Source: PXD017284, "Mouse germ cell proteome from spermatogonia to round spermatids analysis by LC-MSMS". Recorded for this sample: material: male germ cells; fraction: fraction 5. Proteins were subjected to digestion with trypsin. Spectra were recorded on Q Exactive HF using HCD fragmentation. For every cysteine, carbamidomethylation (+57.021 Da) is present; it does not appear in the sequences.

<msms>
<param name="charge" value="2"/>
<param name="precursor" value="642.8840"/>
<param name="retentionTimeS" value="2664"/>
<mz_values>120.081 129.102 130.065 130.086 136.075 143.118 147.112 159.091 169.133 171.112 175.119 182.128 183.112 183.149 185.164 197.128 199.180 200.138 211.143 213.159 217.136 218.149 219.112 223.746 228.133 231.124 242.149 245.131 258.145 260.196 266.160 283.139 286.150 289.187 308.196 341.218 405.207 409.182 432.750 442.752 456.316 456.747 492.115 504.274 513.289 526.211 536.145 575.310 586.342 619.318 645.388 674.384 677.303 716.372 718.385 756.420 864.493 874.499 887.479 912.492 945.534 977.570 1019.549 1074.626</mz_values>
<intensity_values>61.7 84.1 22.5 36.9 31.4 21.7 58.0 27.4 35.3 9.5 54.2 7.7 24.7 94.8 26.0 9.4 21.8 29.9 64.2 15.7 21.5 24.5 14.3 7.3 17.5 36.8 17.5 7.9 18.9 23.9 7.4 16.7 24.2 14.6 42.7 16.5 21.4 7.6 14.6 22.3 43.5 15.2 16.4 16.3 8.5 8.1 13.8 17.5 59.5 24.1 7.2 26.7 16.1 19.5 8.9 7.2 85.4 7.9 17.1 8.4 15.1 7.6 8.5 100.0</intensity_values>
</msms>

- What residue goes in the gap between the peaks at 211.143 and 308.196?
  gap=97.053; residue=proline (P); residue mass=97.053

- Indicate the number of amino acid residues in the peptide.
  Peptide length = 12 residues.

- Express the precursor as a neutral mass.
  Applying (m/z − 1.00728) × 2 yields 1283.753 Da.

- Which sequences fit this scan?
  - LPPLPSSHPVLK (confident, 99%)

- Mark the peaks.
  129.102 (y1-H2O), 130.086 (y1-NH3), 147.112 (y1), 183.149 (a2), 211.143 (b2), 260.196 (y2), 308.196 (b3), 409.182 (internal PSSH), 432.750 (y8++), 456.316 (y4), 513.289 (b10++), 586.342 (y11++), 619.318 (internal PLPSSH), 674.384 (b7-H2O), 864.493 (y8), 977.570 (y9), 1074.626 (y10)

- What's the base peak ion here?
  The annotation at m/z 1074.626 is y10, which stands for the last 10 residues (PLPSSHPVLK), charge 1+.